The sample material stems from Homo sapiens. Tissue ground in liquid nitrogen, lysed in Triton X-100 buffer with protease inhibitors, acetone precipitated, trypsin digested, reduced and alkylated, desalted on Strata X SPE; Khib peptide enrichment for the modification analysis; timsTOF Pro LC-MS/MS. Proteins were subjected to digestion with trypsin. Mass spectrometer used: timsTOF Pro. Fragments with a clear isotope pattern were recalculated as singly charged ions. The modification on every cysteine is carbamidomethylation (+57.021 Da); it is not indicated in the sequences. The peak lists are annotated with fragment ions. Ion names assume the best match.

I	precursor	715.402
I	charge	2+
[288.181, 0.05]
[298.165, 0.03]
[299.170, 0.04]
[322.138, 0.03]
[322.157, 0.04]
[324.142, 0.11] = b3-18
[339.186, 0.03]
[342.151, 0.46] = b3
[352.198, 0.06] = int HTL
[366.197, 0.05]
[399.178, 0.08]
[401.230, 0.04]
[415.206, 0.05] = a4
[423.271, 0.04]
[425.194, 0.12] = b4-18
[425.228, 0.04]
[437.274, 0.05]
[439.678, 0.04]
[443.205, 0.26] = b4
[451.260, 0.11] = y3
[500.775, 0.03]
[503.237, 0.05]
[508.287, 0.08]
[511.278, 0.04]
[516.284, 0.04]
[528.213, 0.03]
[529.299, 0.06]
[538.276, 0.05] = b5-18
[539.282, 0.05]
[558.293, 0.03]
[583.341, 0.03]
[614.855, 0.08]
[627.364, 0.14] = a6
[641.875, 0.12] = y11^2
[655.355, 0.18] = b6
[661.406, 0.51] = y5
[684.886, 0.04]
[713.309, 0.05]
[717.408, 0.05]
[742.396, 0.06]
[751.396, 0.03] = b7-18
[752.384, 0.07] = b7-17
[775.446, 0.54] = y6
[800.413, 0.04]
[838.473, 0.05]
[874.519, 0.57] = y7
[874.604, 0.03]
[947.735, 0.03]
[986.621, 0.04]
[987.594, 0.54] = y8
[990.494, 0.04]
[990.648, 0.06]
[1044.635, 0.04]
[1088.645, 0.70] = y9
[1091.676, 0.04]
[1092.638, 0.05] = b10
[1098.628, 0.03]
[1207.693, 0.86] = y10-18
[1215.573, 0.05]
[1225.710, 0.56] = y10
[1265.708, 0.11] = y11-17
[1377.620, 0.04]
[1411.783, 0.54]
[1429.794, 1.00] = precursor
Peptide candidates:
#1 FGHTLVNPLLYR 0.99
Elemental formula: C68H104N18O16; Matched intensity: 76%; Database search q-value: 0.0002; Source protein: Peroxidasin homolog (PXDN, Q92626); Species: Homo sapiens; Residues the ladder does not order: P8-L9, Y11-R12